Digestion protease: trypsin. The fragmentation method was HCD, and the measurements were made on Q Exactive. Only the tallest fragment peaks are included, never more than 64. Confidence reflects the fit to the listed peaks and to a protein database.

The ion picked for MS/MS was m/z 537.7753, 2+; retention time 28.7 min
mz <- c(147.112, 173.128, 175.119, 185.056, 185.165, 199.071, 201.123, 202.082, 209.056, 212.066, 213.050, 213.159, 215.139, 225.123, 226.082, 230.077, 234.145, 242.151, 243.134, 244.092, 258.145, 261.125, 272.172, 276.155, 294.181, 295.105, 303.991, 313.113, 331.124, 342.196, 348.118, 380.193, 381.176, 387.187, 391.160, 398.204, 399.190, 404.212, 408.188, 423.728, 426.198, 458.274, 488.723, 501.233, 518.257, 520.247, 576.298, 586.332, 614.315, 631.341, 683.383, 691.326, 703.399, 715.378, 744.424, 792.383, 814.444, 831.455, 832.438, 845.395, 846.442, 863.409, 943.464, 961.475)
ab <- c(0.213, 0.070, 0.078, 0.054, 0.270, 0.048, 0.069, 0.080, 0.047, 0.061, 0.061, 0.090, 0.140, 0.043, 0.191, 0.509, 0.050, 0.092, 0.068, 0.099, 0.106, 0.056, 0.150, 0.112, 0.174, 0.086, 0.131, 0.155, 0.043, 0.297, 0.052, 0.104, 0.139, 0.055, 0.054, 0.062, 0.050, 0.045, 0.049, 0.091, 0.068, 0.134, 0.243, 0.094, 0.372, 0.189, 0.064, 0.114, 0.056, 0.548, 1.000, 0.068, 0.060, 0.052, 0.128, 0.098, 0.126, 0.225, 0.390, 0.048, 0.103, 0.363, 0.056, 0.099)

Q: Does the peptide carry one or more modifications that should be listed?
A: No, there is none to report.

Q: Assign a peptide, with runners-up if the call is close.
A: ENSLLNQEK 99%

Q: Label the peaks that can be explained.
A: [(147.112, "y1"), (276.155, "y2"), (404.212, "y3"), (518.257, "y4"), (631.341, "y5"), (744.424, "y6"), (831.455, "y7"), (244.092, "b2"), (331.124, "b3"), (258.145, "y2-H2O"), (387.187, "y3-NH3"), (501.233, "y4-NH3"), (614.315, "y5-NH3"), (226.082, "b2-H2O"), (313.113, "b3-H2O"), (426.198, "b4-H2O")]
Probably co-isolated: DNYPQSVPR [z=2] - y1 175.119, b2 230.077, y2 272.172, y4 458.274, y5 586.332, y6 683.383, y7 846.442